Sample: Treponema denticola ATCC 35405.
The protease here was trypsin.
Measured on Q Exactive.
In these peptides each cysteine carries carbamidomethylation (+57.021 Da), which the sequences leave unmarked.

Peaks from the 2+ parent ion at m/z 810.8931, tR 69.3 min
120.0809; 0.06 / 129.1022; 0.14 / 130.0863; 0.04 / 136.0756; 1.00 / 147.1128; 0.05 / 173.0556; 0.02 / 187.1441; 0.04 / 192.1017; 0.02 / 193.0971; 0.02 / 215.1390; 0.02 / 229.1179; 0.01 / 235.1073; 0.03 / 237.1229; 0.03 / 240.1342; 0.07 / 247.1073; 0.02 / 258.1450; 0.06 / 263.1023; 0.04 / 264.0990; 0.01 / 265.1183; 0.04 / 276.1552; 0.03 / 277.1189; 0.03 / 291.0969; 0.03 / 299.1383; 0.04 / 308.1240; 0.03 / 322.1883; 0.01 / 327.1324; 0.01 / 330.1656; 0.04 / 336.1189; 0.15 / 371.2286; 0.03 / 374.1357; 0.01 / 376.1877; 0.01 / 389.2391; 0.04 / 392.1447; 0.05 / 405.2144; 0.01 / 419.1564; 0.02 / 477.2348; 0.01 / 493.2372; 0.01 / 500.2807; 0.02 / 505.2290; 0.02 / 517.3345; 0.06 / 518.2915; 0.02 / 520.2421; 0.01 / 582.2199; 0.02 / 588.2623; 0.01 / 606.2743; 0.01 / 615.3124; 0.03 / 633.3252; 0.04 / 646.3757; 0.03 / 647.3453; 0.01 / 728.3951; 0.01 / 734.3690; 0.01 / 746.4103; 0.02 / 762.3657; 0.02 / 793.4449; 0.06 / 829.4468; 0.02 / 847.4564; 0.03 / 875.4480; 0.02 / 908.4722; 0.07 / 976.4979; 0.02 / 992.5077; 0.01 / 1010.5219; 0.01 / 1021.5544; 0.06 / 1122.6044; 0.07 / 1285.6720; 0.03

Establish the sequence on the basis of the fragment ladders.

At charge 2+, a precursor m/z of 810.8931 gives a neutral mass of 1619.772 Da.

y series | from C-terminus | start H2O + H+ (19.018):
y1 147.1128: +128.0950 = K
y2 276.1552: +129.0424 = E
y3 389.2391: +113.0839 = L/I
y4 517.3345: +128.0954 = K
y5 646.3757: +129.0412 = E
y6 793.4449: +147.0692 = F
y7 908.4722: +115.0273 = D
y8 1021.5544: +113.0822 = L/I
y9 1122.6044: +101.0500 = T
y10 1285.6720: +163.0676 = Y
Taking the last y ion from MH+ leaves 335.11 = an unassigned stretch

b fragments, read from the N-terminus, starting with one proton (1.007):
b2 173.0556: +172.0483 = possibly D + G
b3 336.1189: +163.0633 = Y

Putting the steps together: [gap 172.0483]YYTLDFEKLEK. This is not a full sequence. Mass does not tell L from I, so L stands for either.

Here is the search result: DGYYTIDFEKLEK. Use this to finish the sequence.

172.0483: DG, 172.048 by calculation
Its calculated mass is 1619.772 Da, and the precursor gives 1619.772.

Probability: 99%
Explained peaks:
120.0809,imm. F
129.1022,y1-H2O
130.0863,y1-NH3
136.0756,imm. Y
147.1128,y1
173.0556,b2
187.1441,int. TI-CO
215.1390,int. TI
229.1179,int. ID
235.1073,int. DF-CO
237.1229,int. YT-CO
247.1073,int. YT-H2O
258.1450,y2-H2O
263.1023,int. DF
265.1183,int. YT
276.1552,y2
277.1189,int. FE
299.1383,int. YY-CO
308.1240,a3
327.1324,int. YY
330.1656,int. TID
336.1189,b3
371.2286,y3-H2O
374.1357,int. DFE-H2O
376.1877,int. IDF
389.2391,y3
392.1447,int. DFE
405.2144,int. FEK
477.2348,int. TIDF
505.2290,int. IDFE
517.3345,y4
520.2421,int. DFEK
582.2199,b5-H2O
646.3757,y5
793.4449,y6
908.4722,y7
1021.5544,y8
1122.6044,y9
1285.6720,y10